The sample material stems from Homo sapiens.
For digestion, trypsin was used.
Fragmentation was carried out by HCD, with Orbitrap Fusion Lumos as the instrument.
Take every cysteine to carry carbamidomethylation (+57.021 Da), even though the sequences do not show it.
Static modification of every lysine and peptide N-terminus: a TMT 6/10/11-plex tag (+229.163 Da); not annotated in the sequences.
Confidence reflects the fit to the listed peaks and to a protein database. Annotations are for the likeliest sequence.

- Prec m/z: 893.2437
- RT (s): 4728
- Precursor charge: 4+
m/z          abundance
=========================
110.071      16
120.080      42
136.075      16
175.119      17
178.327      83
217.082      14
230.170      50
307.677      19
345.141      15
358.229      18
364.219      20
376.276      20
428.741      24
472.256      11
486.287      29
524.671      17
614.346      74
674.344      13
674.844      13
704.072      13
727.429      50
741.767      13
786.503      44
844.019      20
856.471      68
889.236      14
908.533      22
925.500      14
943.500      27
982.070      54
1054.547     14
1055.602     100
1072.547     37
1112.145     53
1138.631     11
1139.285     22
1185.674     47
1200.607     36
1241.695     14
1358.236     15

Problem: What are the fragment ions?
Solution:
175.119	y1
786.503	y9++
524.671	y9+++
844.019	y10++
908.533	y11++
982.070	y12++
1055.602	y13++
704.072	y13+++
1112.145	y14++
741.767	y14+++
1185.674	y15++
358.229	b1
486.287	b2
614.346	b3
727.429	b4
856.471	b5
943.500	b6
1072.547	b7
1200.607	b8
925.500	b6-H2O
217.082	ES internal
345.141	SEQ internal
120.080	immonium F
230.170	tag ion

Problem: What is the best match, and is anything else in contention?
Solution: {"QQQLESEQFLFFEDQLKKQELAR": "firm"}